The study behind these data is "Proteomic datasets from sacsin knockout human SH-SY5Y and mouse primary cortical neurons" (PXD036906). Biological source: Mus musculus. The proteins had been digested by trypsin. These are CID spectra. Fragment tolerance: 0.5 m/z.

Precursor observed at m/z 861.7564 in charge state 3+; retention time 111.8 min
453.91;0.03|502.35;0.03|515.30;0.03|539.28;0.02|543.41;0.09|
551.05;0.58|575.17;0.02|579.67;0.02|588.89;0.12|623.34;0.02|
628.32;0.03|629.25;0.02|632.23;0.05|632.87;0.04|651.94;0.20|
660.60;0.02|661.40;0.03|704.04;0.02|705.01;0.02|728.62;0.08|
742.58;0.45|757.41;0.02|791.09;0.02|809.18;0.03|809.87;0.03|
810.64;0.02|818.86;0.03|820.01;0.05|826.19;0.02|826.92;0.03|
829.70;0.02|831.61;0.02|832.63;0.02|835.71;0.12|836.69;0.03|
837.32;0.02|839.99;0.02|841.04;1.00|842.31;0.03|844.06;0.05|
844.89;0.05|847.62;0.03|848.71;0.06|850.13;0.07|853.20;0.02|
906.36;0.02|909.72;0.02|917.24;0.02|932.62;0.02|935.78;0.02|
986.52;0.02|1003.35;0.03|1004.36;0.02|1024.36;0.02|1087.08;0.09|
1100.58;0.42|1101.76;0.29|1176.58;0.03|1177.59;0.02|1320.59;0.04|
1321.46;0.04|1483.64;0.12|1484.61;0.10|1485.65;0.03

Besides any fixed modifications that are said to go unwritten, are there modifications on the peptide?
Yes. The peptide carries the following: a TMT 6/10/11-plex tag on the N-terminus, carbamidomethylation on C6 and carbamidomethylation on C7.

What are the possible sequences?
[TMT6plex]-DAVLEC[Carbamidomethyl]C[Carbamidomethyl]VSGYPPPSFTWLR (secure, 99%)

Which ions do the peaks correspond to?
502.35 -> y_8++ | 515.30 -> b_3 | 551.05 -> y_9++ | 575.17 -> y_4 | 588.89 -> b_8++ | 628.32 -> b_4 | 651.94 -> b_10-H2O++ or y_11-H2O++ | 742.58 -> b_11++ | 757.41 -> b_5 | 986.52 -> y_8-NH3 | 1003.35 -> y_8 | 1004.36 -> y_8 isotope | 1100.58 -> y_9 | 1101.76 -> y_9 isotope | 1176.58 -> b_8 | 1177.59 -> b_8 isotope | 1483.64 -> b_11 | 1484.61 -> b_11 isotope

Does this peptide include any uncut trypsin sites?
Missed cleavages: none.